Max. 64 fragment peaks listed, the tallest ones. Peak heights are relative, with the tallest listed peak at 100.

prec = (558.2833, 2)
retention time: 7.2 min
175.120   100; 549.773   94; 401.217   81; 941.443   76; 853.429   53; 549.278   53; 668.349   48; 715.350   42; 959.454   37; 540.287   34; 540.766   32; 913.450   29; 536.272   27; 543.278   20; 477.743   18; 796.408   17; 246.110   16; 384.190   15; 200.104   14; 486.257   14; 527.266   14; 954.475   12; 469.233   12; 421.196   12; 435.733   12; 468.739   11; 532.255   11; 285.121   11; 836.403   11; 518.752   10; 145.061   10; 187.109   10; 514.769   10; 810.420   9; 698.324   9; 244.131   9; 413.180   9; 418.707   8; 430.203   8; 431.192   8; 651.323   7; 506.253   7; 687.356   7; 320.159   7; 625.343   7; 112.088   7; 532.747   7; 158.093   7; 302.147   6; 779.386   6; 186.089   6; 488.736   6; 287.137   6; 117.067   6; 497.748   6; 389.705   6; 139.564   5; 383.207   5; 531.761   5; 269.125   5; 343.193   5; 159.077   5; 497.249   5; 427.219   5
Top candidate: SGTGQQRPER, secure, 99%
Error: +3.7 ppm
Intensity explained: 71%
Bonds covered: 6 of 9
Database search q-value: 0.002
From protein: Collagen alpha-1(VI) chain (COL6A1, P12109)
Residues: 879-888
Precursor neutral mass: 1114.552 Da
Cleavage: one end was not made by the enzyme
Interpreted peaks:
175.120: y1
401.217: y3
343.193: y5 2+
435.733: y7 2+
486.257: y8 2+
514.769: y9 2+
145.061: b2
246.110: b3
431.192: b5
715.350: b7
941.443: b9
158.093: y1-NH3
287.137: y2-NH3
383.207: y3-H2O
384.190: y3-NH3
540.287: y4-NH3
668.349: y5-NH3
796.408: y6-NH3
853.429: y7-NH3
427.219: y7-NH3 2+
954.475: y8-NH3
477.743: y8-NH3 2+
506.253: y9-NH3 2+
285.121: b4-H2O
413.180: b5-H2O
698.324: b7-NH3
117.067: a2
687.356: a7
913.450: a9
549.278: parent-H2O 2+
549.773: parent-NH3 2+
159.077: int(GT)
186.089: int(GQ)
112.088: imm R-NH3

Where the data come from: Sample: Homo sapiens. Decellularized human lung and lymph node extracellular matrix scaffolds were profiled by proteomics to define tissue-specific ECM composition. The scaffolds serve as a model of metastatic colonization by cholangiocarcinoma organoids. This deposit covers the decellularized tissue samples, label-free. Enzyme: trypsin. The fragmentation method was HCD, and the measurements were made on Orbitrap Fusion Lumos.